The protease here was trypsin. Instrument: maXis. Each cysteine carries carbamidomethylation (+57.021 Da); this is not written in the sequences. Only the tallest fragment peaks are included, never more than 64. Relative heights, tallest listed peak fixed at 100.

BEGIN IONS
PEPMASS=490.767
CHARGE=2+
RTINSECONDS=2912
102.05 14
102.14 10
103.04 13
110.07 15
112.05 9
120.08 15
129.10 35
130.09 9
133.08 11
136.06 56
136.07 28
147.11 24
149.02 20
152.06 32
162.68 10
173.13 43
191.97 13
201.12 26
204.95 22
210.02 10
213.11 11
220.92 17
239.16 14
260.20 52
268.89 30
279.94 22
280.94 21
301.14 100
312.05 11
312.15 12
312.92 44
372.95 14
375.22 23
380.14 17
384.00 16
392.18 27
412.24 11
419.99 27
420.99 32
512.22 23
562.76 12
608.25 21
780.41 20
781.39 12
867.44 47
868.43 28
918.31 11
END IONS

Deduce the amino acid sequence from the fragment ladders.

For the precursor at m/z 490.767 in charge state 2+, the neutral mass is 979.519 Da.

y ladder from the C-terminus, baseline water + proton = 19.018:
y1 147.11: +128.09 = K
y2 260.20: +113.09 = L/I
y3 375.22: +115.02 = D
y ion 780.41: +405.19 = an open gap
y ion 867.44: +87.03 = S
Difference between MH+ and the last y ion: 113.09 = L/I

The steps fix LS[gap 405.19]DLK, where a mass stands for residues that they leave open. L stands for leucine or isoleucine, which have the same mass.

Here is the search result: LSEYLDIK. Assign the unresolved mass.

EYL weighs 405.190, for the gap of 405.19.
Whole peptide: calculated 979.523 Da, measured 979.519.

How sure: confident
Marked peaks:
260.20 y2
867.44 y7
173.13 a2
129.10 y1-H2O
136.07 imm Y
392.18 int YLD
201.12 b2
147.11 y1
375.22 y3
780.41 y6
380.14 int SEY
102.05 imm E
312.15 b3-H2O
130.09 y1-NH3